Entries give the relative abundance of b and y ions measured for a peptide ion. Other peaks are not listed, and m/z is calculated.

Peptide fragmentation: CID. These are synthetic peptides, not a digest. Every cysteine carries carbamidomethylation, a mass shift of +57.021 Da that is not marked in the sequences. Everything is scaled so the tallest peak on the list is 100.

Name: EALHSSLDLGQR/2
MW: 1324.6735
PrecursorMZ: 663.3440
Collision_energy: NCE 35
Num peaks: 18
360.199 10 y3
451.230 24 b4
473.283 86 y4
506.762 83 y9++
538.262 14 b5
563.304 24 y10++
576.288 7 b11++
588.310 24 y5
598.823 14 y11++
625.294 7 b6
701.394 17 y6
738.378 7 b7
788.426 41 y7
853.405 45 b8
875.458 100 y8
966.489 7 b9
1012.517 17 y9
1151.569 10 b11

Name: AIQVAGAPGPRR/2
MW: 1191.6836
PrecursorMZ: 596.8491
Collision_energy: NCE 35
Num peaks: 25
175.119 16 y1
185.128 16 b2
313.187 80 b3
327.196 9 y6++
355.706 18 y7++
391.225 20 y8++
412.255 35 b4
428.273 7 y3
440.759 40 y9++
483.293 24 b5
485.294 9 y4
504.789 45 y10++
509.793 5 b11++
540.314 36 b6
561.331 27 y11++
582.347 100 y5
611.351 18 b7
653.384 13 y6
708.404 5 b8
710.406 53 y7
765.425 42 b9
781.443 47 y8
880.511 22 y9
1008.570 9 y10
1018.579 76 b11

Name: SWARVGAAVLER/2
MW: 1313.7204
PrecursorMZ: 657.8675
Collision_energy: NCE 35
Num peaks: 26
274.119 29 b2
304.162 15 y2
345.156 6 b3
358.208 2 y7++
364.696 2 b7++
400.214 17 b8++
417.246 19 y3
449.748 4 b9++
485.793 13 y9++
501.257 31 b4
506.290 6 b10++
516.314 15 y4
521.312 6 y10++
570.812 10 b11++
587.351 19 y5
600.325 27 b5
614.352 13 y11++
715.410 96 y7
728.384 10 b7
799.421 29 b8
814.478 79 y8
898.489 90 b9
970.579 4 y9
1011.573 37 b10
1041.616 4 y10
1140.616 100 b11

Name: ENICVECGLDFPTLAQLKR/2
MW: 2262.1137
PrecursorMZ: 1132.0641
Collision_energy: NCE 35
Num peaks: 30
416.298 1 y3
517.208 2 b4
544.357 5 y4
615.394 9 y5
616.276 6 b5
728.478 8 y6
745.319 3 b6
759.909 2 y13++
829.525 3 y7
873.964 6 y15++
905.349 3 b7
926.578 47 y8
953.979 20 y16++
962.371 3 b8
1010.521 14 y17++
1067.543 8 y18++
1073.647 100 y9
1075.455 10 b9
1188.674 22 y10
1190.482 17 b10
1301.758 5 y11
1337.550 6 b11
1358.779 18 y12
1518.810 19 y13
1647.852 17 y14
1648.734 11 b14
1719.772 1 b15
1746.921 4 y15
1906.951 2 y16
1960.914 1 b17

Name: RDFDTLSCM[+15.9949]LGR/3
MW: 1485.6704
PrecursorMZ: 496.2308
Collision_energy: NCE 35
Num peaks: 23
175.119 5 y1
232.140 22 y2
246.634 1 y4++
318.143 8 b5++
326.649 25 y5++
345.224 23 y3
370.165 100 y6++
374.685 27 b6++
418.201 41 b7++
419.204 19 b3
426.707 18 y7++
477.231 7 y8++
492.260 5 y4
534.231 12 b4
571.734 21 b9++
628.276 30 b10++
635.278 60 b5
652.291 48 y5
656.787 12 b11++
739.323 86 y6
748.362 58 b6
835.394 8 b7
852.407 1 y7

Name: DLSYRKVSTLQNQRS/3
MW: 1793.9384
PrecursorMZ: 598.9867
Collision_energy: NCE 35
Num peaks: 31
229.118 6 b2
262.151 2 y2
316.150 4 b3
373.201 4 y6++
390.210 6 y3
423.725 3 y7++
431.743 14 b7++
467.241 2 y8++
475.259 4 b8++
504.252 28 y4
516.775 8 y9++
525.783 5 b9++
582.325 5 b10++
632.311 44 y5
635.315 27 b5
646.354 3 b11++
658.873 4 y11++
703.375 4 b12++
740.405 10 y12++
745.395 18 y6
763.410 8 b6
767.405 4 b13++
783.921 100 y13++
840.463 1 y14++
845.455 3 b14++
846.443 10 y7
862.478 5 b7
933.475 15 y8
949.510 2 b8
1032.543 3 y9
1163.642 1 b10

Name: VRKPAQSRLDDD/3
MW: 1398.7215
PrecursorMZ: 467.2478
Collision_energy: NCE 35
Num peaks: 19
134.045 1 y1
249.072 3 y2
256.177 3 b2
276.684 3 b5++
360.662 1 y6++
364.099 1 y3
384.272 100 b3
424.691 3 y7++
462.280 6 b8++
481.325 1 b4
508.736 3 y9++
518.822 3 b9++
552.362 4 b5
572.783 3 y10++
576.336 29 b10++
633.849 56 b11++
650.834 6 y11++
720.316 18 y6
848.374 4 y7

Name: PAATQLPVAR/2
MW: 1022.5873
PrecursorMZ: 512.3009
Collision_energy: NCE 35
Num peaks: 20
169.097 20 b2
175.119 4 y1
240.134 21 b3
246.156 3 y2
341.182 12 b4
342.214 3 y6++
345.224 2 y3
392.737 3 y7++
428.256 2 y8++
442.277 100 y4
469.241 23 b5
555.361 62 y5
582.325 37 b6
679.377 2 b7
683.420 51 y6
778.446 3 b8
784.468 50 y7
849.483 5 b9
855.505 74 y8
926.542 18 y9

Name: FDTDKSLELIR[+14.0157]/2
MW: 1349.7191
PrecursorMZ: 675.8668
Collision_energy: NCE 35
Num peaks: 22
263.103 11 b2
302.219 5 y2
364.150 5 b3
415.303 18 y3
436.782 16 y7++
479.177 14 b4
494.295 9 y8++
544.345 18 y4
544.819 100 y9++
602.333 20 y10++
607.272 9 b5
657.429 45 y5
694.304 7 b6
744.461 98 y6
807.388 5 b7
872.556 31 y7
936.431 8 b8
987.583 14 y8
1049.515 5 b9
1088.631 6 y9
1162.599 10 b10
1203.658 2 y10

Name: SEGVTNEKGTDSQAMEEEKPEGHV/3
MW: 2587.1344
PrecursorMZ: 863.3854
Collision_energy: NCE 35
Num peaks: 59
255.145 2 y2
274.103 2 b3
312.167 12 y3
373.172 4 b4
398.203 2 y7++
423.204 2 b8++
441.209 11 y4
451.714 3 b9++
462.725 3 y8++
474.219 13 b5
502.238 4 b10++
527.246 11 y9++
538.262 53 y5
559.752 9 b11++
588.262 3 b6
592.766 10 y10++
603.268 3 b12++
628.285 15 y11++
666.357 38 y6
667.297 20 b13++
692.314 3 y12++
702.815 11 b14++
717.305 6 b7
735.830 27 y13++
768.336 15 b15++
793.344 16 y14++
795.400 55 y7
832.857 24 b16++
843.867 9 y15++
845.400 32 b8
872.378 3 y16++
897.378 6 b17++
902.421 4 b9
924.442 29 y8
936.426 14 y17++
961.900 8 b18++
1000.947 7 y18++
1003.469 2 b10
1025.947 14 b19++
1053.485 36 y9
1057.968 100 y19++
1074.474 4 b20++
1108.492 13 y20++
1118.496 24 b11
1138.995 25 b21++
1158.026 3 y21++
1167.505 8 b22++
1184.525 22 y10
1186.537 11 y22++
1205.528 5 b12
1236.035 4 b23++
1255.562 15 y11
1333.587 4 b13
1383.621 2 y12
1404.624 11 b14
1470.653 5 y13
1535.664 10 b15
1664.707 4 b16
1793.749 2 b17

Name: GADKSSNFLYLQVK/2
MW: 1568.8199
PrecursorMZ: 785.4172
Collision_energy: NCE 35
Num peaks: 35
244.093 11 b3
246.181 16 y2
330.651 6 b7++
372.188 20 b4
374.240 25 y3
404.185 2 b8++
455.773 5 y7++
459.220 10 b5
460.727 3 b9++
487.324 59 y4
542.259 5 b10++
546.252 9 b6
556.311 4 y9++
598.801 30 b11++
599.827 12 y10++
650.387 100 y5
660.295 27 b7
662.830 20 b12++
663.874 61 y11++
712.364 35 b13++
721.388 85 y12++
756.906 42 y13++
763.471 98 y6
807.363 28 b8
910.540 45 y7
920.447 48 b9
1024.583 3 y8
1083.510 49 b10
1111.615 6 y9
1196.595 38 b11
1198.647 4 y10
1324.653 25 b12
1326.742 2 y11
1423.722 32 b13
1441.769 8 y12